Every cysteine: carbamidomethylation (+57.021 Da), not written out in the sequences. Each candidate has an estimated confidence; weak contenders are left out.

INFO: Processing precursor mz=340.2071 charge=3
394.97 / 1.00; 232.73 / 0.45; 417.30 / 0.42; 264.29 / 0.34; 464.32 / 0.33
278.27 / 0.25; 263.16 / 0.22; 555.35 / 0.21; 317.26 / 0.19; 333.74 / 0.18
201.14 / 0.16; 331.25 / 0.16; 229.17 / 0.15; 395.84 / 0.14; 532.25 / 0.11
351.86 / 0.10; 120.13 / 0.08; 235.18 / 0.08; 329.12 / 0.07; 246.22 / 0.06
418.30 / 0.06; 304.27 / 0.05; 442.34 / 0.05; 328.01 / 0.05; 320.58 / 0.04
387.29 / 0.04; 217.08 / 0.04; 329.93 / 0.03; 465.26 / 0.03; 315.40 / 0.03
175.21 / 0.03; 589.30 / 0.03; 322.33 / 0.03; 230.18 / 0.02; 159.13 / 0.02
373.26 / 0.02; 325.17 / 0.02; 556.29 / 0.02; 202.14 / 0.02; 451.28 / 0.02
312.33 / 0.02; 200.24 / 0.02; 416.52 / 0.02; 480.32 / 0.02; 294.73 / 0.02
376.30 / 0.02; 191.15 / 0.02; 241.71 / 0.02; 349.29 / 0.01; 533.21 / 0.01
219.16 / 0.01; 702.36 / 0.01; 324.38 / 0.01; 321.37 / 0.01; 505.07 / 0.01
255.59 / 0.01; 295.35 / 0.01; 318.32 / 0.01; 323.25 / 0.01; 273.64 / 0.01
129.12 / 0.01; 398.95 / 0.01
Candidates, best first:
#1 AKELIFAAR [very strong, 99%]
Modified residues: none
Precursor error: +2.3 ppm
Backbone bonds with an ion: 6 of 8
Precursor neutral mass: 1017.599 Da
Order not shown by the fragments: A1-E3
Peak assignments:
| m/z | ion |
|---|---|
| 175.21 | y1+ |
| 246.22 | y2+ |
| 317.26 | y3+ |
| 159.13 | y3++ |
| 464.32 | y4+ |
| 232.73 | y4++ |
| 329.12 | b3+ |
| 442.34 | b4+ |
| 555.35 | b5+ |
| 278.27 | b5++ |
| 351.86 | b6++ |
| 387.29 | b7++ |
| 229.17 | y2-NH3+ |
| 120.13 | imm F |
| 465.26 | y4+ isotope |
| 556.29 | b5+ isotope |

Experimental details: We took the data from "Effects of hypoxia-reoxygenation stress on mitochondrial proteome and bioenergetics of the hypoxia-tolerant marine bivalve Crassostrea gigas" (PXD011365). Sample organism: Magallana gigas. Experimental condition: material: gill mitochondria; extract: phosphoprotein-enriched mitochondrial proteins. Enzyme: trypsin. The fragment scans are low resolution (about ±0.5 m/z).